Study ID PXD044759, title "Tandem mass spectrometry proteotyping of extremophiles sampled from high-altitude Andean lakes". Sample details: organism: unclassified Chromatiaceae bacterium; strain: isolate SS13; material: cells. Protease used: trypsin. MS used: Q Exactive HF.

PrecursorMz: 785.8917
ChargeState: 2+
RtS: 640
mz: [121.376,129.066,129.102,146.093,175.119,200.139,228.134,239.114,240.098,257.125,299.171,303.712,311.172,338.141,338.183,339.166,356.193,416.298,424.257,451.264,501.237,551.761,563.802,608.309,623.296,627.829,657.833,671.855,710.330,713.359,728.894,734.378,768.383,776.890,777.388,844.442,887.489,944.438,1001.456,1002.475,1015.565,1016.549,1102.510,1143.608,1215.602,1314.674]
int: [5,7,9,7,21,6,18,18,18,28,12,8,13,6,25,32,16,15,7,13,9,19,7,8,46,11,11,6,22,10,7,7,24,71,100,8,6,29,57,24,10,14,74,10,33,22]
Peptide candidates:
- QQVITGPHSPGMYR (near certain)
Calculated monoisotopic mass: 1569.7722 Da; Precursor mass error: -2.1 ppm; Matched intensity: 77%; Order taken from the database: P7-H8, P10-M12
Labelled peaks: 175.119 y1 | 200.139 int QV-CO | 228.134 int QV | 239.114 b2-H2O | 240.098 b2-NH3 | 257.125 b2 | 338.183 y2 | 339.166 b3-NH3 | 356.193 b3 | 451.264 b4-H2O | 501.237 y9++ | 551.761 y10++ | 608.309 y11++ | 623.296 y5 | 657.833 y12++ | 710.330 y6 | 713.359 y13-NH3++ | 776.890 precursor-H2O++ | 777.388 precursor-NH3++ | 844.442 b8-NH3 | 944.438 y8 | 1001.456 y9 | 1102.510 y10 | 1215.602 y11 | 1314.674 y12